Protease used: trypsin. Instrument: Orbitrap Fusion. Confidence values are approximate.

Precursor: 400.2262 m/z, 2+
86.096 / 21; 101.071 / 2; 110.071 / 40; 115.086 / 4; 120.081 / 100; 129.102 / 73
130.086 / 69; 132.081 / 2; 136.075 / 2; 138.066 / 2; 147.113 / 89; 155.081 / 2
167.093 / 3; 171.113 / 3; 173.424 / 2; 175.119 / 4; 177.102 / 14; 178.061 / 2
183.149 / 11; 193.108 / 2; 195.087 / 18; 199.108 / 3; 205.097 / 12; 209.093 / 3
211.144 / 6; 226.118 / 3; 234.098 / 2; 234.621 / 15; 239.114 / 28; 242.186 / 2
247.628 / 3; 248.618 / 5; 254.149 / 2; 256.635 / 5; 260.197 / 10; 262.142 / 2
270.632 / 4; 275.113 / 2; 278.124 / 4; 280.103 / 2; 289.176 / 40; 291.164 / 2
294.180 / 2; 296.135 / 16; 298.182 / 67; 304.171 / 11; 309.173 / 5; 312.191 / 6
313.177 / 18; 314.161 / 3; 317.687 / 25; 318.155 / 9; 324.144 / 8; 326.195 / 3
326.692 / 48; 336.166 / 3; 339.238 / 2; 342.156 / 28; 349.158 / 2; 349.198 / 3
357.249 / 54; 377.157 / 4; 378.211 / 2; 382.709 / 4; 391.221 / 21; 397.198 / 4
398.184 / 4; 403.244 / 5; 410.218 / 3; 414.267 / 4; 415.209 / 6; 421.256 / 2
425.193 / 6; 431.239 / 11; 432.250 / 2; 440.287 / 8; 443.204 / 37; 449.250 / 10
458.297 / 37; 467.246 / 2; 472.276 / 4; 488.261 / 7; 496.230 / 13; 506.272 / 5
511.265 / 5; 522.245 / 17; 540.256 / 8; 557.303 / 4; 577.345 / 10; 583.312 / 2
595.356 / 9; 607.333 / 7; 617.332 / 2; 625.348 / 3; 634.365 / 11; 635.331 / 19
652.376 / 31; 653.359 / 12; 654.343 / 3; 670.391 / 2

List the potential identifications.
FGHTPIK
Probability: 0.99

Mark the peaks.
147.113: y1
260.197: y2
357.249: y3
458.297: y4
595.356: y5
298.182: y5++
652.376: y6
326.692: y6++
205.097: b2
342.156: b3
443.204: b4
540.256: b5
270.632: b5++
129.102: y1-H2O
130.086: y1-NH3
242.186: y2-H2O
339.238: y3-H2O
440.287: y4-H2O
577.345: y5-H2O
289.176: y5-H2O++
634.365: y6-H2O
317.687: y6-H2O++
324.144: b3-H2O
425.193: b4-H2O
522.245: b5-H2O
635.331: b6-H2O
177.102: a2
314.161: a3
415.209: a4
391.221: prec-H2O++
167.093: int GH-CO
171.113: int TP-CO
183.149: int PI-CO
195.087: int GH
199.108: int TP
211.144: int PI
239.114: int HT
278.124: int GHT-H2O
294.180: int TPI-H2O
296.135: int GHT
312.191: int TPI
318.155: int HTP-H2O
336.166: int HTP
449.250: int HTPI
86.096: immonium L/I
110.071: immonium H
120.081: immonium F

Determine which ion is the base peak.
That peak, m/z 120.081, is immonium F: the immonium ion of phenylalanine.

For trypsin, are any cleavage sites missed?
No missed sites.

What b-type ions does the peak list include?
b2, b3, b4 and b5.